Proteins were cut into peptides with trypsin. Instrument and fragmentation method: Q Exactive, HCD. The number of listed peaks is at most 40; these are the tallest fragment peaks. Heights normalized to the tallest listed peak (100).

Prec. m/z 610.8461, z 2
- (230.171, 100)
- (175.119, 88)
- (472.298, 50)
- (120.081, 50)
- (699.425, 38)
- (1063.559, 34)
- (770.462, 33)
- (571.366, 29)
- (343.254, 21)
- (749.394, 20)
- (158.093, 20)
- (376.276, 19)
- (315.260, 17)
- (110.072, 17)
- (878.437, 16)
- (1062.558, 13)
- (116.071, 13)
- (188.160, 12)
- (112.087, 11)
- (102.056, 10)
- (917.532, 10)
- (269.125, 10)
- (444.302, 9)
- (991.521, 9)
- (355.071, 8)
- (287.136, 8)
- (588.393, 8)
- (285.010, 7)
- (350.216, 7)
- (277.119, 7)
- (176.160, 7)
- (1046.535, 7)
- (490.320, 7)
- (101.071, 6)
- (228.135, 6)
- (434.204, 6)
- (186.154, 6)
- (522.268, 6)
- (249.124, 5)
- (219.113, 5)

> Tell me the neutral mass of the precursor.
Neutral mass: 1219.678 Da; formula: (m/z − 1.00728) × 2.

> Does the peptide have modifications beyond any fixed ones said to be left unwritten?
Yes, a TMT 6/10/11-plex tag on the N-terminus.

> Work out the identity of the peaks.
175.119 (y1); 522.268 (y4); 749.394 (y6); 878.437 (y7); 343.254 (b1); 472.298 (b2); 571.366 (b3); 699.425 (b4); 770.462 (b5); 917.532 (b6); 158.093 (y1-NH3); 287.136 (y2-NH3); 434.204 (y3-NH3); 315.260 (a1); 444.302 (a2); 219.113 (internal-AF); 228.135 (internal-VQ); 249.124 (internal-FE-CO); 277.119 (internal-FE); 101.071 (imm Q); 102.056 (imm E); 112.087 (imm R-NH3); 120.081 (imm F); 230.171 (intact tag)

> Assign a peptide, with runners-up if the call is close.
[+229.1629]-LEVQAFER
Estimated probability: 99%